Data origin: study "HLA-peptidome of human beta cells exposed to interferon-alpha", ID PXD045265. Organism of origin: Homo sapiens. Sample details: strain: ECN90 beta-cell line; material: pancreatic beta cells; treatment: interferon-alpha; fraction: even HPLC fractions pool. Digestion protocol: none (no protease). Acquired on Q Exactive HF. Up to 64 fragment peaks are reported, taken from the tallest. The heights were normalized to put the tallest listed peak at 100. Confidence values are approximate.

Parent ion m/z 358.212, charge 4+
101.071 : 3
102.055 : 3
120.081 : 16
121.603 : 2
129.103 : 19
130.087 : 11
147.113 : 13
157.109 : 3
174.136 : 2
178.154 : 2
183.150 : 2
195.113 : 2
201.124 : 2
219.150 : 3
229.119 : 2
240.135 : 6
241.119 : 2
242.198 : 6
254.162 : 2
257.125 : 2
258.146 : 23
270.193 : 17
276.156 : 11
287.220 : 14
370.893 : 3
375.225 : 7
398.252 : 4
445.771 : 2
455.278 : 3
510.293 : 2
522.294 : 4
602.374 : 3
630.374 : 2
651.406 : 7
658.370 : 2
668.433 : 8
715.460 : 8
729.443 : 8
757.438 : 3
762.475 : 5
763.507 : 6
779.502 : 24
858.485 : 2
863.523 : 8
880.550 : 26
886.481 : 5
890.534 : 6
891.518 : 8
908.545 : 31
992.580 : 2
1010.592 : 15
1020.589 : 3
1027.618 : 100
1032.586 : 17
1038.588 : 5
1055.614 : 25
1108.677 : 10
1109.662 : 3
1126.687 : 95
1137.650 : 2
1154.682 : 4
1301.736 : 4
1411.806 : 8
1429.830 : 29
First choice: RLQPRKEFVEK
Probability: 99%
Mods: none | Formula: C64H108N20O17 | Theoretical neutral mass: 1428.8201 Da | Share of listed intensity explained: 78% | Source protein: 2'-5'-oligoadenylate synthase 3 (OAS3, Q9Y6K5) | Protein positions: 18-28 | Protein's organism: Homo sapiens | Precursor neutral mass: 1428.819 Da | Stretches of unproven order: R1-L2, P4-R5
Annotation: 147.113 [y1] | 276.156 [y2] | 375.225 [y3] | 522.294 [y4] | 1032.586 [y8] | 270.193 [b2] | 398.252 [b3] | 651.406 [b5] | 779.502 [b6] | 908.545 [b7] | 1055.614 [b8] | 1154.682 [b9] | 129.103 [y1-H2O] | 130.087 [y1-NH3] | 258.146 [y2-H2O] | 762.475 [b6-NH3] | 890.534 [b7-H2O] | 891.518 [b7-NH3] | 445.771 [b7-H2O++] | 1038.588 [b8-NH3] | 1137.650 [b9-NH3] | 242.198 [a2] | 880.550 [a7] | 1027.618 [a8] | 1126.687 [a9] | 1429.830 [parent] | 658.370 [int. PRKEF] | 757.438 [int. PRKEFV] | 101.071 [Imm-Q] | 102.055 [Imm-E] | 120.081 [Imm-F]